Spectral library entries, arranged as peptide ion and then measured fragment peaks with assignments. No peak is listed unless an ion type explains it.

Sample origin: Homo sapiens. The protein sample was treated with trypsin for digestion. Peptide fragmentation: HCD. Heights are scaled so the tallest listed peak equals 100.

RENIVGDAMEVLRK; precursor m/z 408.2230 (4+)
102.055 | 10 "imm E"
104.053 | 21 "imm M"
129.103 | 56 "y1-H2O+"
130.086 | 31 "y1-NH3+"
147.113 | 67 "y1+"
244.093 | 25 "GDA internal"
286.152 | 7 "b2+"
332.127 | 5 "AME internal"
372.199 | 22 "a3+"
388.229 | 18 "y6++"
400.194 | 100 "b3+"
416.296 | 9 "y3+"
423.746 | 16 "y7++"
485.282 | 77 "a4+"
498.334 | 23 "y4-NH3+"
509.769 | 21 "y9++"
513.278 | 81 "b4+"
515.366 | 30 "y4+"
644.409 | 59 "y5+"
775.445 | 30 "y6+"
846.493 | 5 "y7+"
Probability: 99%